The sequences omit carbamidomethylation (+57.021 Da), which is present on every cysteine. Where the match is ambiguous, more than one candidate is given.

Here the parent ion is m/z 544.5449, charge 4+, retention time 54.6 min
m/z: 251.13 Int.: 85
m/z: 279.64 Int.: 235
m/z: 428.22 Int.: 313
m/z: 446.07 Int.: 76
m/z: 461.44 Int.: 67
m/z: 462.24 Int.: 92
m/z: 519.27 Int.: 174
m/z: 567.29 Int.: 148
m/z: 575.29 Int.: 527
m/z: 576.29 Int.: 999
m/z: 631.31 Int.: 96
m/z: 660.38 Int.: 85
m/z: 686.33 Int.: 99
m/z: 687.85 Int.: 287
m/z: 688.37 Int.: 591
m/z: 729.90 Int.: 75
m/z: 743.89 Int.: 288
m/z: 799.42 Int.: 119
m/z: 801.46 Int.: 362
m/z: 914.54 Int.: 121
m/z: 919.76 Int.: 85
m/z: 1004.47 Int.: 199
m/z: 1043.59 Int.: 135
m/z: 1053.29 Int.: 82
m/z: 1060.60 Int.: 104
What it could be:
- RGVDFLILEKADEIGGTWR (very high)
Modified residues: none
Elemental formula: C98H155N27O29
Matched intensity: 84%
Cleavages seen: 11 of 18
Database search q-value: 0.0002
Observed mass: 2174.150 Da
Order taken from the database: R1-D4, A11-E13, T17-R19
Matched peaks:
462.24  y3 +TWR
519.27  y4 +G
576.29  y5 +G
1004.47  y9
631.31  y11²⁺ +EK
687.85  y12²⁺ +L
428.22  b4
575.29  b5 +F
688.37  b6 +L
801.46  b7 +I
914.54  b8 +L
1043.59  b9 +E
743.89  b13²⁺
251.13  y4-H2O²⁺
279.64  y5-H2O²⁺
660.38  a6

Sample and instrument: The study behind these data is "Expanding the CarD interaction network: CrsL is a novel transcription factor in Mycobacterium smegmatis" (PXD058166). Biological source: Mycolicibacterium smegmatis. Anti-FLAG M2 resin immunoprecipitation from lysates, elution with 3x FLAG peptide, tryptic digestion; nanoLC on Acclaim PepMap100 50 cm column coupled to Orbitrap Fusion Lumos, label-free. Recorded for this sample: material: cells; genotype: CarD-FLAG; treatment: anhydrotetracycline induction; dose: 1 ng/mL anhydrotetracycline; time: stationary phase (24 h); medium: Middlebrook 7H9 with 0.2% glycerol and 0.05% Tween 80; extract: anti-FLAG immunoprecipitation eluate. Proteins were digested with trypsin. Run on Orbitrap Fusion Lumos, fragmented with HCD.